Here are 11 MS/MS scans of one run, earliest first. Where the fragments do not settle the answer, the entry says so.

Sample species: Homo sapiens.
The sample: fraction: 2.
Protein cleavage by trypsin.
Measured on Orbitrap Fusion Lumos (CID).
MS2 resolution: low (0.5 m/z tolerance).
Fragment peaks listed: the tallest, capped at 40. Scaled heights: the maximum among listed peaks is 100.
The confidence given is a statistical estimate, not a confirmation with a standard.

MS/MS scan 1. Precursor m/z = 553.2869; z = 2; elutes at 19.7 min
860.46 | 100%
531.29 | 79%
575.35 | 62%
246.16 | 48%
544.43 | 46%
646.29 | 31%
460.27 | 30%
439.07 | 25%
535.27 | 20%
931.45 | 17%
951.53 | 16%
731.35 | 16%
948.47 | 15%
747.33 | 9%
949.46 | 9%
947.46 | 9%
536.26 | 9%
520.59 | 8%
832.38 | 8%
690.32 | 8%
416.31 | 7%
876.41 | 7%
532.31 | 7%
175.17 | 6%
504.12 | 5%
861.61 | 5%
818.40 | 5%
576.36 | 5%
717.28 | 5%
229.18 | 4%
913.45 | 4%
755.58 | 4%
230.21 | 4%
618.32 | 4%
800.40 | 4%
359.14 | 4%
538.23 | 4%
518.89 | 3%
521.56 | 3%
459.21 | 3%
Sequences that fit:
1. (tmt)-EGDSLEAR 0.99
Error: -2.0 ppm | Backbone bonds with an ion: 7 of 7 | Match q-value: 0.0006 | Source protein: Proline and serine-rich protein 3 (PROSER3, Q2NL68)
Annotated peaks: 175.17 [y1] | 229.18 [y2-NH3] | 246.16 [y2] | 359.14 [b1] | 416.31 [b2] | 531.29 [b3] | 532.31 [b3 isotope] | 544.43 [precursor-H2O^2+] | 575.35 [y5] | 576.36 [y5 isotope] | 618.32 [b4] | 690.32 [y6] | 731.35 [b5] | 747.33 [y7] | 832.38 [a6] | 860.46 [b6] | 861.61 [b6 isotope] | 913.45 [b7-H2O] | 931.45 [b7]

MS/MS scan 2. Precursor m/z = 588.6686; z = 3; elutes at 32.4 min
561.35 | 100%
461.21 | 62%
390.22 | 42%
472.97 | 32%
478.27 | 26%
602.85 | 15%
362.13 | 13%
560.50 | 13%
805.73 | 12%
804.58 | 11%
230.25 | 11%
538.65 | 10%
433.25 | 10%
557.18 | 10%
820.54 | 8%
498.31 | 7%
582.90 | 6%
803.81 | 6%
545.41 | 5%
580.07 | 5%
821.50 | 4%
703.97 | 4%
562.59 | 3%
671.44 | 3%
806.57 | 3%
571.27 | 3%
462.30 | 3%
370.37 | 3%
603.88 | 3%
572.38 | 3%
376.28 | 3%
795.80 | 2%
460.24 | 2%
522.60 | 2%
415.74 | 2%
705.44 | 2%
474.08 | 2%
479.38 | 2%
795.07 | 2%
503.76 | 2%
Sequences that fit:
1. (tmt)-QK(tmt)NDMEPSK(tmt) 0.99
Error: -0.9 ppm | Backbone bonds with an ion: 5 of 8 | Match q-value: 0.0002 | Source protein: Isoform 2 of Vesicle-associated membrane protein-associated protein A (VAPA, Q9P0L0-2)
Annotated peaks: 376.28 [y1] | 472.97 [b4^2+] | 538.65 [b5^2+] | 560.50 [y3] | 602.85 [b6^2+] | 671.44 [y4-H2O] | 703.97 [y8^2+] | 820.54 [y5] | 821.50 [y5 isotope]

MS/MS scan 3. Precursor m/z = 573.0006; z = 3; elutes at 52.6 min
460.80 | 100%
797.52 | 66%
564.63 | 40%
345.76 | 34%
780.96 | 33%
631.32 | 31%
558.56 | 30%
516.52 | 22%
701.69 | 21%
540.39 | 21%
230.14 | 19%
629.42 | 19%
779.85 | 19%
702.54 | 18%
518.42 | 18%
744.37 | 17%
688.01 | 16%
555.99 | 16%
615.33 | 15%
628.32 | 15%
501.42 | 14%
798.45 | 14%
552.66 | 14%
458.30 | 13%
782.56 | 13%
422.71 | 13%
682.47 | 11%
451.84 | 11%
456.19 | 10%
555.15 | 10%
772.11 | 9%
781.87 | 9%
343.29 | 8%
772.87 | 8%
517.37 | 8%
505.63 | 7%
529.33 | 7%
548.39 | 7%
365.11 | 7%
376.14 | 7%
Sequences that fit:
1. (tmt)-LLPEDTETGK(tmt)R 0.99
Error: -1.4 ppm | Backbone bonds with an ion: 6 of 10 | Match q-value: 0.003 | Source protein: E3 ubiquitin-protein ligase RNF169 (RNF169, Q8NCN4)
Annotated peaks: 343.29 [b1] | 345.76 [y4^2+ or y7^3+] | 456.19 [b2] | 460.80 [y6^2+] | 518.42 [y7^2+] | 555.99 [b8-H2O^2+] | 564.63 [b8^2+] | 631.32 [y9^2+] | 682.47 [b4] | 688.01 [y10^2+] | 772.11 [b10^2+] | 797.52 [b5] | 798.45 [b5 isotope]

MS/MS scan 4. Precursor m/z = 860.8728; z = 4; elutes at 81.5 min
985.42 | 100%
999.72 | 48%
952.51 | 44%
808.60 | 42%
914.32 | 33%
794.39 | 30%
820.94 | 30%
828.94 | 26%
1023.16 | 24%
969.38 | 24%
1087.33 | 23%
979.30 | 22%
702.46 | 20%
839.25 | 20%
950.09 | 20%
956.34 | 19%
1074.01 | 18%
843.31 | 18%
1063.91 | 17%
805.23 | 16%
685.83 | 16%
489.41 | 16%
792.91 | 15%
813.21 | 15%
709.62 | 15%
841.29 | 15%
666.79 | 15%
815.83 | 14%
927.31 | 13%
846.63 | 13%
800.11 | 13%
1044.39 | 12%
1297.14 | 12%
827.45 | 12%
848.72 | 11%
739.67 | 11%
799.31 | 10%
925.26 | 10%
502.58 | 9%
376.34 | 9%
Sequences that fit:
1. (tmt)-EDM(ox)AALEK(tmt)DYEEVGADSADGEDEGEEY 0.60
2. anything else 0.40
Annotated peaks: 739.67 [b9^2+] | 820.94 [b10^2+] | 927.31 [y8] | 950.09 [b12^2+] | 999.72 [b13^2+] | 1063.91 [b15^2+]

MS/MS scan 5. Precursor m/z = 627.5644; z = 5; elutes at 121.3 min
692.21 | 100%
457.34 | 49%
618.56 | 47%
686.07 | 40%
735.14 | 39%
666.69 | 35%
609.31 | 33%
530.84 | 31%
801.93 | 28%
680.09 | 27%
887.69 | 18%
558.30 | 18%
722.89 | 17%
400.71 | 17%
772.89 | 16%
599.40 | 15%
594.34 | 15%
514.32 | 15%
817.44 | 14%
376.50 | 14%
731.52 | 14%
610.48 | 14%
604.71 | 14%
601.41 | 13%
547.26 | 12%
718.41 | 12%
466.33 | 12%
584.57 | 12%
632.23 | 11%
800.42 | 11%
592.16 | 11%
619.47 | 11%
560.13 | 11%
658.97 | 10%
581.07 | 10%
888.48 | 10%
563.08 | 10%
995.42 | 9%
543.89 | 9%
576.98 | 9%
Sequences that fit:
1. (tmt)-MGTLVSLEPSSVASDVSK(tmt)PVLTTK(tmt) 0.90
Error: -2.2 ppm | Backbone bonds with an ion: 5 of 23 | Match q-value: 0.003 | Source protein: Proteasome assembly chaperone 3 (PSMG3, Q9BT73)
Annotated peaks: 376.50 [y1] | 666.69 [y8^2+ or b11^2+] | 692.21 [y16^3+] | 731.52 [b5] | 735.14 [y17^3+] | 887.69 [y6]

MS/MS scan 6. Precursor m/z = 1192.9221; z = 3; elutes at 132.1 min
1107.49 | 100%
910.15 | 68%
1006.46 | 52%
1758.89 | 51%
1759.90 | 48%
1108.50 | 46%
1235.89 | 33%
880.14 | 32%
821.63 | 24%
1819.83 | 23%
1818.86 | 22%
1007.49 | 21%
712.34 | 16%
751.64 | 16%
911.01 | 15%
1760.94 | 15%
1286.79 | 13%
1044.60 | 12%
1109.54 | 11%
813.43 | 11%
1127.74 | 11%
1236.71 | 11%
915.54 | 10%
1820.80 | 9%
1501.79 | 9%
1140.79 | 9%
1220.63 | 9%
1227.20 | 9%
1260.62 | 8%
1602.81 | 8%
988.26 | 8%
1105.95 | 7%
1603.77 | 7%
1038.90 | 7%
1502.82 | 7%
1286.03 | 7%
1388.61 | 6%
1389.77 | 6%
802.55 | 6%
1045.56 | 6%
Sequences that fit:
1. (tmt)-LPGTMSVESEQLTGVPLDDSAITPMC(cam)EVTGGR 0.90
Error: +2.4 ppm | Backbone bonds with an ion: 10 of 31 | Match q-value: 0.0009 | Source protein: Integrator complex subunit 6 (INTS6, Q9UL03)
Annotated peaks: 751.64 [b12^2+] | 880.14 [b15^2+] | 910.15 [y17^2+] | 915.54 [b7] | 988.26 [y19^2+] | 1006.46 [y9] | 1007.49 [y9 isotope] | 1038.90 [y20^2+] | 1044.60 [b8] | 1045.56 [b8 isotope] | 1107.49 [y10] | 1108.50 [y10 isotope] | 1220.63 [y11] | 1235.89 [b22^2+] | 1260.62 [b10] | 1286.03 [b23^2+] | 1388.61 [b11] | 1389.77 [b11 isotope] | 1501.79 [b12] | 1502.82 [b12 isotope] | 1602.81 [b13] | 1603.77 [b13 isotope] | 1758.89 [b15] | 1759.90 [b15 isotope] | 1818.86 [y17] | 1819.83 [y17 isotope]

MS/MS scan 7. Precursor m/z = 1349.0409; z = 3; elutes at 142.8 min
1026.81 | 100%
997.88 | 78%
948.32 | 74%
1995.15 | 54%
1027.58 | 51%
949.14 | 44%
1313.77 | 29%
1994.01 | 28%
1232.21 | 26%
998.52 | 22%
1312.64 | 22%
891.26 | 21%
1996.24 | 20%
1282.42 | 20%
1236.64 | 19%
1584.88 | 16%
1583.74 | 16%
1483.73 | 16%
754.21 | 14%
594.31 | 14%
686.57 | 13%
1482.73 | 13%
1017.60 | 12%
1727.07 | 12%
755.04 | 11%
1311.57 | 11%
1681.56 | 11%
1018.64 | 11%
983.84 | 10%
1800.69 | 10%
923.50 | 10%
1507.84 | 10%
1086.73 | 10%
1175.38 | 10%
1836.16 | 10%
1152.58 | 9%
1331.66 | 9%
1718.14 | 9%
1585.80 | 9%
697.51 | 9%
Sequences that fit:
1. (tmt)-K(tmt)VPGFVC(cam)FISADDVPGSNITGIC(cam)NDETVFAK(tmt) 0.90
Error: +1.6 ppm | Backbone bonds with an ion: 13 of 30 | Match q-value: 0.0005 | Source protein: Xanthine dehydrogenase/oxidase (XDH, P47989)
Annotated peaks: 594.31 [y3] | 686.57 [b2] | 697.51 [b8^2+] | 754.21 [b9^2+] | 923.50 [y6] | 948.32 [b13^2+] | 997.88 [b14^2+] | 1017.60 [y17-H2O^2+] | 1026.81 [y17^2+] | 1086.73 [b6] | 1152.58 [y8] | 1175.38 [b18^2+] | 1282.42 [b20^2+] | 1312.64 [y9] | 1482.73 [y11] | 1583.74 [y12] | 1584.88 [y12 isotope] | 1994.01 [b14]

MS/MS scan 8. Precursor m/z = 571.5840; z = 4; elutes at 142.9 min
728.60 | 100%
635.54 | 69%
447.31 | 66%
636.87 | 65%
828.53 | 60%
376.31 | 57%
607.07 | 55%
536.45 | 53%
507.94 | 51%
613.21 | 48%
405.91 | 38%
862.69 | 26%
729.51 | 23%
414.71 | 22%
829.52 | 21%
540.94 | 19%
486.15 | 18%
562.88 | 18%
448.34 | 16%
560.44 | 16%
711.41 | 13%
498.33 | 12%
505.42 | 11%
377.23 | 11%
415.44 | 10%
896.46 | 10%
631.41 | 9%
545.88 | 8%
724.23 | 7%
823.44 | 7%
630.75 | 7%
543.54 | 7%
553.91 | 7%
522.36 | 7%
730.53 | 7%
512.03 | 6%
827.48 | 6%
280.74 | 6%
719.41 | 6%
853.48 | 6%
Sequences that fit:
1. (tmt)-DLLGTVWGGPANLEAIAK(tmt) 0.90
Error: +1.3 ppm | Backbone bonds with an ion: 8 of 17 | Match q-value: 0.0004 | Source protein: Ethylmalonyl-CoA decarboxylase (ECHDC1, Q9NTX5)
Annotated peaks: 280.74 [y3^2+] | 376.31 [y1] | 377.23 [y1 isotope] | 447.31 [y2] | 448.34 [y2 isotope] | 507.94 [b7^2+] | 536.45 [b8^2+] | 560.44 [y3] | 607.07 [y10^2+] | 613.21 [b10^2+] | 631.41 [y4] | 635.54 [y11^2+] | 711.41 [b5-H2O] | 719.41 [y12-H2O^2+] | 728.60 [y12^2+] | 828.53 [b6 or y14^2+] | 853.48 [b15-H2O^2+] | 862.69 [b15^2+]

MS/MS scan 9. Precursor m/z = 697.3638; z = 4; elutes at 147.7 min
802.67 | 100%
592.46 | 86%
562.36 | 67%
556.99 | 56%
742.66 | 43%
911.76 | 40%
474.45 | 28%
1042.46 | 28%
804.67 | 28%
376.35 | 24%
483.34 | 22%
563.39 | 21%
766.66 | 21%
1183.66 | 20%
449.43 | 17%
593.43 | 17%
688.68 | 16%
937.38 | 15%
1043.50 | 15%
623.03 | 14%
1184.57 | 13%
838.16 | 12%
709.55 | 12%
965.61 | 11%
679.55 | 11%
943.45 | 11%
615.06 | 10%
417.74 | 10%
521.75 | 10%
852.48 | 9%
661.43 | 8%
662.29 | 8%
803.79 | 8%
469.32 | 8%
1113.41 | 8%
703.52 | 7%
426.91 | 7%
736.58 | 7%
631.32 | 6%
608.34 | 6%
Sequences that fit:
1. (tmt)-FM(ox)VQTIFAPPNTSDMEAVWK(tmt) 0.90
Error: +1.3 ppm | Backbone bonds with an ion: 7 of 19 | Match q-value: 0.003 | Source protein: Vesicle-associated membrane protein-associated protein A (VAPA, Q9P0L0)
Annotated peaks: 376.35 [y1] | 426.91 [b5^2+] | 556.99 [b7^2+] | 562.36 [y2] | 563.39 [y2 isotope] | 592.46 [b8^2+] | 661.43 [y3] | 802.67 [y12^2+] | 838.16 [y13^2+] | 852.48 [b5] | 911.76 [y14^2+] | 965.61 [b6] | 1113.41 [b18^2+] | 1183.66 [b8] | 1184.57 [b8 isotope]

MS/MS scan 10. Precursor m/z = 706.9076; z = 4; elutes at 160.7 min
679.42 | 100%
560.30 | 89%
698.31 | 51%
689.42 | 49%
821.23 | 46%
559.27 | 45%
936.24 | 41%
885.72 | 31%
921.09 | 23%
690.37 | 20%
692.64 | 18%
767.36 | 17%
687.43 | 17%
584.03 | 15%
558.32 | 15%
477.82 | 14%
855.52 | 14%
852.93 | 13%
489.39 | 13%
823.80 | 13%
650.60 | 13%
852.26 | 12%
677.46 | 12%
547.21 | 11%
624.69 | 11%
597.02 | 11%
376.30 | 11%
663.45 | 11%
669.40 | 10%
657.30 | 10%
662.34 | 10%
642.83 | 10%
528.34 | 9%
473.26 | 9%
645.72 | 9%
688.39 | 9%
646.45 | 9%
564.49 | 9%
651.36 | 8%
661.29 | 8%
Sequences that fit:
1. (tmt)-AVLSSPAVTEQEVAQVASAILSLRR 0.90
Error: -0.3 ppm | Backbone bonds with an ion: 7 of 24 | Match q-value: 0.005 | Source protein: Laminin subunit beta-3 (LAMB3, Q13751)
Annotated peaks: 624.69 [y17^3+] | 642.83 [y12^2+] | 669.40 [b5-H2O] | 687.43 [b5] | 688.39 [b5 isotope] | 692.64 [y13^2+] | 821.23 [y15^2+] | 855.52 [b7] | 885.72 [y16^2+] | 936.24 [y17^2+]

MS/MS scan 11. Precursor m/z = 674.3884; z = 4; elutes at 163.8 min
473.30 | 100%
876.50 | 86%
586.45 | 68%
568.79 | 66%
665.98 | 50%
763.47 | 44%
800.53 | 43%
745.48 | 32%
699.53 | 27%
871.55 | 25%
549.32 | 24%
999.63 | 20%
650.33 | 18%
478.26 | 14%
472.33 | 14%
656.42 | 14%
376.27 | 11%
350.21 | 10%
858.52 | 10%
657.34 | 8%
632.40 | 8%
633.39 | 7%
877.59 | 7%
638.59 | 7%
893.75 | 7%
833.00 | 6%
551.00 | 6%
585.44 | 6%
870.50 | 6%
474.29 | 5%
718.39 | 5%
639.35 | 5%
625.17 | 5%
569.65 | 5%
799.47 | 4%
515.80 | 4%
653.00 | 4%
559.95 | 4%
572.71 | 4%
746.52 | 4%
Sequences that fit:
1. (tmt)-NTSELVSSEVYLLSALAALQK(tmt) 0.60
2. anything else 0.40
Annotated peaks: 376.27 [y1] | 472.33 [y7^2+] | 515.80 [y8^2+] | 638.59 [b10^2+] | 833.00 [b13^2+] | 876.50 [b14^2+]